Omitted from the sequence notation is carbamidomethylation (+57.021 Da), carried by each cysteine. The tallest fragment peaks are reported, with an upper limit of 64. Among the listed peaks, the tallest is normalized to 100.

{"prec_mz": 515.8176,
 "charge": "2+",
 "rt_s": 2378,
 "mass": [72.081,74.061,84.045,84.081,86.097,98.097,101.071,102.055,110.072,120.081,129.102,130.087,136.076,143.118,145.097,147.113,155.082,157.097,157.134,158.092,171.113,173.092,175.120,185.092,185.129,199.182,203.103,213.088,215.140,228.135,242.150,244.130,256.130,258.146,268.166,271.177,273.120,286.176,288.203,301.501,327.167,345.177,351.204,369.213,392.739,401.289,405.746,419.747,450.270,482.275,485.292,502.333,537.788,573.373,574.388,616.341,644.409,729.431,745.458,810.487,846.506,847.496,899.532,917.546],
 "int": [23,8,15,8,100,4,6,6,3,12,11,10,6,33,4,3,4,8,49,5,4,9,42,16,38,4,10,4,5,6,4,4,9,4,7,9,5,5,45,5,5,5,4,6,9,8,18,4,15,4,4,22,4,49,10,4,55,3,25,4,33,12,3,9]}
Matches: {"LATTAATLLR": "very strong, 99%"}
PTMs: none
Formula: C45H83N13O14
Calculated monoisotopic mass: 1029.6182 Da
Mass error: +2.3 ppm
Intensity explained: 68%
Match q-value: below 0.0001
Protein match: Large ribosomal subunit protein uL13 (rplM, A0ABY6IAY3)
Position in protein: 28-37
Species: Streptomyces peucetius
Order taken from the database: none
Fragment ions: {"74.061": "imm T", "86.097": "imm L/I", "145.097": "int(AT-CO)", "155.082": "int(AT-H2O)", "157.134": "a2", "158.092": "y1-NH3", "173.092": "int(AT)", "175.120": "y1", "185.092": "int(TT-H2O)", "185.129": "b2", "203.103": "int(TT)", "215.140": "int(TL)", "244.130": "int(TAA)", "268.166": "b3-H2O", "271.177": "y2-NH3", "286.176": "b3", "288.203": "y2", "345.177": "int(ATTA)", "369.213": "b4-H2O", "401.289": "y3", "450.270": "y9-H2O^2", "502.333": "y4", "573.373": "y5", "644.409": "y6", "745.458": "y7", "846.506": "y8", "899.532": "y9-H2O", "917.546": "y9"}

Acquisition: The origin of the sample is Streptomyces peucetius subsp. caesius. Digestion enzyme: trypsin. Instrument used: Q Exactive HF. Fragmentation used: HCD.